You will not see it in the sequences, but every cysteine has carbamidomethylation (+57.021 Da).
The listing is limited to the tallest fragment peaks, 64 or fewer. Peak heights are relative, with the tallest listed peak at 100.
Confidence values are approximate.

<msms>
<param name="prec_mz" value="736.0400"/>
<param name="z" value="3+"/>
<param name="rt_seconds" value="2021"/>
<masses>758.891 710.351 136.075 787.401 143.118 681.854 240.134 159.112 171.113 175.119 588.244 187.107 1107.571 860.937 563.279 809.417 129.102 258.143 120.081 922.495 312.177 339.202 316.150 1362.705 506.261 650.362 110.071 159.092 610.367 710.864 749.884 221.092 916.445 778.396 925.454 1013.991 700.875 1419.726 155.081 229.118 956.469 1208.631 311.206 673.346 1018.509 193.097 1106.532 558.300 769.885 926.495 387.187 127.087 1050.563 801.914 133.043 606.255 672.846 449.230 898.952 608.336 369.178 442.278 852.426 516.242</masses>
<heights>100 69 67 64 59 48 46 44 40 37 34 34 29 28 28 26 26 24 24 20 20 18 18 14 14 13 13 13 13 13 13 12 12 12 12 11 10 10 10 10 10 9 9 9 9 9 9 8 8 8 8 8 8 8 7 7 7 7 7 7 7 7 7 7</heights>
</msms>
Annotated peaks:
m/z 175.119: y1 +R
m/z 312.177: y2 +H
m/z 449.230: y3 +H
m/z 506.261: y4 +G
m/z 563.279: y5 +G
m/z 710.351: y6 +F
m/z 809.417: y7 +V
m/z 922.495: y8 +L
m/z 1050.563: y9 +Q
m/z 1107.571: y10 +G
m/z 1208.631: y11 +T
m/z 1362.705: y13 +PG
m/z 681.854: y13++
m/z 1419.726: y14 +G
m/z 758.891: y15++ +P
m/z 860.937: y17++ +FG
m/z 925.454: y18++ +E
m/z 1018.509: y20++ +SV
m/z 171.113: b2 +AV
m/z 258.143: b3 +S
m/z 787.401: b8
m/z 672.846: y13-H2O++
m/z 673.346: y13-NH3++
m/z 749.884: y15-H2O++
m/z 778.396: y16-H2O++
m/z 852.426: y17-NH3++
m/z 916.445: y18-H2O++
m/z 240.134: b3-H2O
m/z 339.202: b4-H2O
m/z 143.118: a2
m/z 127.087: internal GP-CO
m/z 155.081: internal GP
m/z 159.112: internal VS-CO
m/z 187.107: internal VS
m/z 229.118: internal VE
m/z 316.150: internal SVE
m/z 110.071: H immonium
m/z 120.081: F immonium
Assignment: AVSVEFGPGPGTGQLVFGGHHR
ID confidence: 0.99
Could also be: nothing close
Modified residues: none
Calculated mass: 2205.1079 Da
Source protein: Multimerin-2 (MMRN2, Q9H8L6)
Taxon: Homo sapiens
Neutral mass: 2205.098 Da
Order not fixed by the main ion series: A1-V2, F6-G7, P10-G11

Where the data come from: Sample from Homo sapiens. The sample: material: urine; clinical group: healthy; extract: protein fraction (ultrafiltration retentate, digested); fraction: fraction 7-9; method: LC-MS/MS, Q Exactive. Tandem mass spectra were obtained by HCD.